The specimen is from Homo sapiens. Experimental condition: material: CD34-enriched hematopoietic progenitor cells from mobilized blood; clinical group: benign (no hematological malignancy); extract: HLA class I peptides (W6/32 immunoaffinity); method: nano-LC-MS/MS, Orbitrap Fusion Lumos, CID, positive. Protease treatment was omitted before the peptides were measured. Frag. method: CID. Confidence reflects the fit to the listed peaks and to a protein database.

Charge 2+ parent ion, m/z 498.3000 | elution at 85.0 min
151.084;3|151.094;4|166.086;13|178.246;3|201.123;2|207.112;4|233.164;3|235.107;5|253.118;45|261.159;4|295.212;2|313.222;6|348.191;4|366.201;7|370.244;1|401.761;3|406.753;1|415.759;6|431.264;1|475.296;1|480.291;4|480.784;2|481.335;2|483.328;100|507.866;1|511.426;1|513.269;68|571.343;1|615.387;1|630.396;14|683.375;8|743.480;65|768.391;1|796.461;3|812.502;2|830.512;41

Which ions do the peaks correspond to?
483.328 b5 | 513.269 y4 | 743.480 b7 | 253.118 y2 | 830.512 b8 | 630.396 b6 | 166.086 y1 | 683.375 y6 | 366.201 y3 | 313.222 b3 | 415.759 b8(2+) | 235.107 y2-H2O | 261.159 int(LF) | 348.191 y3-H2O | 233.164 b5-H2O(2+) | 796.461 y7 | 812.502 b8-H2O | 201.123 int(IS) | 295.212 b3-H2O | 370.244 b4 | 406.753 b8-H2O(2+) | 431.264 int(IGLF)

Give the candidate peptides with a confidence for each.
KAIGLFISF (0.99)

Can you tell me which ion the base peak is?
The ion b5 accounts for m/z 483.328: the first 5 residues (KAIGL), charge 1+.

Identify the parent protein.
Multidrug resistance-associated protein 1 (ABCC1, P33527), residues 968 to 976.

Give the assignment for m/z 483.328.
For m/z 483.328, the assignment is b5: the first 5 residues (KAIGL), charge 1+.